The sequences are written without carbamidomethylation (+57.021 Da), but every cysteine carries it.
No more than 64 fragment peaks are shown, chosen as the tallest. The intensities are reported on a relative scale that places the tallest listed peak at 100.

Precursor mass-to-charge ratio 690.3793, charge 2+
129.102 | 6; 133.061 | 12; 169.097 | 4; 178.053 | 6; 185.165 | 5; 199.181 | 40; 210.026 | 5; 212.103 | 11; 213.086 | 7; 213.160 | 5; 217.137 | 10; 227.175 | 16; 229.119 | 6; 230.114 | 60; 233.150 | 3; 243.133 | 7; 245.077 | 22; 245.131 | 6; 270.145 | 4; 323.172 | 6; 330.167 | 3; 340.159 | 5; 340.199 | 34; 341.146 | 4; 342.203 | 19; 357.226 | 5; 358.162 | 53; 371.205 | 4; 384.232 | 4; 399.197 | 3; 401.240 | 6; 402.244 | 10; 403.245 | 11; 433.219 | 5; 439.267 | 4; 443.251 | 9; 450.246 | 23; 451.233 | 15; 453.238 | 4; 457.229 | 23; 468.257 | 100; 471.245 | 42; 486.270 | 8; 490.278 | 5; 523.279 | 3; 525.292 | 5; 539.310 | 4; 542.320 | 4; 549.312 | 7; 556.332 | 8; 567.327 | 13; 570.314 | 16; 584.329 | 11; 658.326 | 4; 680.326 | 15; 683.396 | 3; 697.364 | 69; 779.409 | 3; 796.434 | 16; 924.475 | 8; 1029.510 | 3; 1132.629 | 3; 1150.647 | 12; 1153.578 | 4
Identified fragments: 133.061: y1 +N; 230.114: y2 +P; 486.270: y4 +KQ; 697.364: y6 +PN; 796.434: y7 +V; 1153.578: y10 +DEL; 227.175: b2 +LI; 342.203: b3 +D; 471.245: b4 +E; 584.329: b5 +L; 683.396: b6 +V; 1150.647: b10; 212.103: y2-H2O; 213.086: y2-NH3; 340.159: y3-H2O; 341.146: y3-NH3; 468.257: y4-H2O; 779.409: y7-NH3; 453.238: b4-H2O; 1132.629: b10-H2O; 199.181: a2; 443.251: a4; 556.332: a5; 185.165: int(LV-CO); 213.160: int(LV); 229.119: int(ID); 243.133: int(EL); 245.077: int(DE); 340.199: int(PNK); 358.162: int(IDE); 371.205: int(NKQ); 439.267: int(VPNK); 457.229: int(DELV)
Best candidate: LIDELVPNKQPN - confident
Modifications: none; Monoisotopic mass: 1378.7456 Da; Mass error: -1.1 ppm; Explained intensity: 74%; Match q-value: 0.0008; Measured neutral mass: 1378.744 Da; Stretches of unproven order: P7-N8, K9-Q10

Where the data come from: Enzyme: trypsin. Run on Q Exactive, fragmented with HCD.